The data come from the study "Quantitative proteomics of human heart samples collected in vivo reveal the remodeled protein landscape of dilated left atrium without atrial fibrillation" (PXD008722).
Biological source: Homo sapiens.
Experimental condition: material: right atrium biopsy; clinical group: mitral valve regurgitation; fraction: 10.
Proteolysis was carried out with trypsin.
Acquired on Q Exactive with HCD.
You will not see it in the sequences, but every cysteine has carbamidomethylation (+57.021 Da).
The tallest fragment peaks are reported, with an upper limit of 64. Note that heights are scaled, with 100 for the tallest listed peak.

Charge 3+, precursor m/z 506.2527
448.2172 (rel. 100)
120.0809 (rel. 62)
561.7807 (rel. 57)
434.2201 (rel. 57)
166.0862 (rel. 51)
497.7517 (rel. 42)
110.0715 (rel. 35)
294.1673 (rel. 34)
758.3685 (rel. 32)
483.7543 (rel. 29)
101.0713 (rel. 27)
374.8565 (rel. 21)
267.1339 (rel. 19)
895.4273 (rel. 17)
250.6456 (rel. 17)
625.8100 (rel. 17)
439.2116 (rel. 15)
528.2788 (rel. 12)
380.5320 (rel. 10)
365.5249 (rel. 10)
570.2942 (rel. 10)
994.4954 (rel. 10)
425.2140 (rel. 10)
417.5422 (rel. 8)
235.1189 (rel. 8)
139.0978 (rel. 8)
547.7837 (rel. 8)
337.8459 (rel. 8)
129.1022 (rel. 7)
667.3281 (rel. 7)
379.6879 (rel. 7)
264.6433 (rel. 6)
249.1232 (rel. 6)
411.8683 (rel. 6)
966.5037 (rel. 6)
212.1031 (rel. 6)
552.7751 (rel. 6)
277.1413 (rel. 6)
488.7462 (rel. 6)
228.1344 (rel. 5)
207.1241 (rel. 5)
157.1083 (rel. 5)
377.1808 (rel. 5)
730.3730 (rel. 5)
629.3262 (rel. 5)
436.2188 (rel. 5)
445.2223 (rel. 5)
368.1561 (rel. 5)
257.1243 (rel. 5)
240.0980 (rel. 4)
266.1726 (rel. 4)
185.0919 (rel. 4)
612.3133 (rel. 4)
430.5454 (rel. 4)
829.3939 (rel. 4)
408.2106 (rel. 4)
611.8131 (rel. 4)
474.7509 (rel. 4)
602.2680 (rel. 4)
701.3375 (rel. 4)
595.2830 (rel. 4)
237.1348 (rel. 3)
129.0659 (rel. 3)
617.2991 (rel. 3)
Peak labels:
166.09 y1 +F
267.13 y2 +T
294.17 b2 +RH
528.28 b4 +PH
264.64 b4 2+
629.33 b5 +T
758.37 b6 +E
379.69 b6 2+
895.43 b7 +H
448.22 b7 2+
994.50 b8 +V
497.75 b8 2+
561.78 b9 2+ +Q
625.81 b10 2+ +Q
249.12 y2-H2O
377.18 y3-H2O
277.14 b2-NH3
439.21 b7-H2O 2+
488.75 b8-H2O 2+
552.78 b9-H2O 2+
617.30 b10-NH3 2+
667.33 b11-H2O 2+
266.17 a2
730.37 a6
966.50 a8
207.12 internal HP-CO
228.13 internal VQ
235.12 internal HP
237.13 internal HV
257.12 internal QQ
368.16 internal HTE
602.27 internal PHTEH
701.34 internal PHTEHV
101.07 Q immonium
110.07 H immonium
120.08 F immonium
Candidates: {"RHPHTEHVQQTF": "99%"}
Formula: C66H97N23O19
Precursor error: +2.1 ppm
Matched intensity: 70%
Backbone bonds with an ion: 9 of 11
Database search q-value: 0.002
Species: Homo sapiens
Cleavage: one end was not made by the enzyme
Order not shown by the fragments: R1-H2, P3-H4